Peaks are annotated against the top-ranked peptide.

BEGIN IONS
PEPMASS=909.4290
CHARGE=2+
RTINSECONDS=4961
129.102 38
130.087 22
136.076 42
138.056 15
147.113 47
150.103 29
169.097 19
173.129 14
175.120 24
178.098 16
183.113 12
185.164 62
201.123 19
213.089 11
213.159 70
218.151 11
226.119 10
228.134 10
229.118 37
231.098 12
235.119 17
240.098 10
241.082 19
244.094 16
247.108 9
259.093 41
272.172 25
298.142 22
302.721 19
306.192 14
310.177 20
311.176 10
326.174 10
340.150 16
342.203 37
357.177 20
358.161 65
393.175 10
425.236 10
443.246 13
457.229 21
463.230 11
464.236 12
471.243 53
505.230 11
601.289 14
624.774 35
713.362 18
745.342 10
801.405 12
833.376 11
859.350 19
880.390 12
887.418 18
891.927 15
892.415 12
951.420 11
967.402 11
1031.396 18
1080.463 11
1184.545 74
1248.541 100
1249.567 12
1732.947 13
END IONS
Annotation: {"1248.541": "y12", "1184.545": "y12-64", "213.159": "b2", "358.161": "int VEE", "185.164": "a2", "471.243": "b4", "147.113": "y1", "129.102": "y1-18", "342.203": "b3", "624.774": "y12^2", "130.087": "y1-17", "298.142": "int PAE", "457.229": "int VEEV", "201.123": "y2-17", "340.150": "int VEE-18", "244.094": "int GDA", "951.420": "y9", "218.151": "y2", "505.230": "y5", "1080.463": "y10", "326.174": "int EVP"}
Assignment: IVEEVPAEAM[Oxidation]EVDGDAK
P(correct): 0.99
Mods: oxidation on M10
Mass error: +1.9 ppm
Cleavages seen: 9 of 16
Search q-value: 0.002
Species: Caenorhabditis elegans
Neutral mass: 1816.843 Da
Residues the ladder does not order: I1-V2, P6-A7, A9-V12, D13-D15

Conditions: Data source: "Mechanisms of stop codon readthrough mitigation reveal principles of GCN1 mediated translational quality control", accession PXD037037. Species in the dataset: Caenorhabditis elegans and Homo sapiens. Protease: trypsin. Instrument used: Q Exactive HF. Fragmentation used: HCD.